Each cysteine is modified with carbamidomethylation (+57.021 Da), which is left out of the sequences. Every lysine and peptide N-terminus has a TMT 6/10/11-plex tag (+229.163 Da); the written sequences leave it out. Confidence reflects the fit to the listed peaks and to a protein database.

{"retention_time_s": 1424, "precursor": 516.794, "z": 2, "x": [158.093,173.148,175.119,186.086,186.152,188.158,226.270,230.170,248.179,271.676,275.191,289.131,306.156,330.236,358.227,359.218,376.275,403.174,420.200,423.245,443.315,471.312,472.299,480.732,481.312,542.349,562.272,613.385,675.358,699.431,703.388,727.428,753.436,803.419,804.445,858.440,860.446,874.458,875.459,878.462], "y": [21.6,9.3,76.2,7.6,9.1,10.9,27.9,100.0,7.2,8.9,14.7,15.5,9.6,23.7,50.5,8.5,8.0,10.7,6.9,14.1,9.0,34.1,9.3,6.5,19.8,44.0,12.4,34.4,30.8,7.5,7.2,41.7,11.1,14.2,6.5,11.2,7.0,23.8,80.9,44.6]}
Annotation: y1 175.12, y2 306.16, y3 420.20, y5 562.27, y6 675.36, b1 358.23, b2 471.31, b3 542.35, b4 613.39, b5 727.43, y1-NH3 158.09, y2-NH3 289.13, y3-NH3 403.17, a1 330.24, a2 443.32, a5 699.43, internal AN 186.09, whole tag 230.17
Candidates, best first: {"QIAANMR": "firm"}
Elemental formula: C40[13C]4H78N13[15N]O12S | Theoretical neutral mass: 1031.5749 Da | Protein: ATP-dependent RNA helicase DHX8 (DHX8, Q14562) | Location: 520-526 | Organism: Homo sapiens | Stretches of unproven order: none

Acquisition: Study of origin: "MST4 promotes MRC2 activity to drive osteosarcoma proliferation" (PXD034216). Origin (species): Homo sapiens. Peptides were generated by digestion with trypsin. Instrument: Orbitrap Fusion; fragmentation: HCD.